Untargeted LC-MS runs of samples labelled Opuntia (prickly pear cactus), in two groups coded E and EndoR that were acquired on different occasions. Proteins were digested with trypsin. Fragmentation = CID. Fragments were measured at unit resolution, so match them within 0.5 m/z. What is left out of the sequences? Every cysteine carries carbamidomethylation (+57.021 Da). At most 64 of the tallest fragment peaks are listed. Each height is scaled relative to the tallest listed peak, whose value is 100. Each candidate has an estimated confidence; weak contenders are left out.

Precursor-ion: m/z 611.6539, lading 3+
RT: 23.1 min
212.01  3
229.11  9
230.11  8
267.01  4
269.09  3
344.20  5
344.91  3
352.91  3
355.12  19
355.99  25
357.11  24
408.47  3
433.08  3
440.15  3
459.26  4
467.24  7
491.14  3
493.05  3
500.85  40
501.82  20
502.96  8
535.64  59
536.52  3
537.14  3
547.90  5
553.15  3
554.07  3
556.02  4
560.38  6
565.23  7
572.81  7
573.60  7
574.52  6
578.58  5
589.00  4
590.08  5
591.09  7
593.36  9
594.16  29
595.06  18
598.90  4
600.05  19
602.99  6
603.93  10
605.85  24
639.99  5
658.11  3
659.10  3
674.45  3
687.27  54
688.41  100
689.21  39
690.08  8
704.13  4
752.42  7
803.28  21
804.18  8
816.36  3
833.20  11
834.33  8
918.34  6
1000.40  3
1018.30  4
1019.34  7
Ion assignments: 687.27 y(7), 500.85 y(10)++, 639.99 y(12)++, 688.41 y(13)++, 752.42 y(14)++, 803.28 y(15)++, 535.64 y(15)+++, 229.11 b(2), 833.20 b(7), 1018.30 b(9), 440.15 b(4)-H2O, 605.85 prec-H2O+++
Assignment: VETKPYDGQKPGTSGLR
Conf.: 99%
Other candidates: none close
Modifications: none
Formula: C79H129N23O27
Theoretical neutral mass: 1831.9428 Da
Matched intensity: 45%
Bond coverage: 7 of 16
Measured neutral mass: 1831.940 Da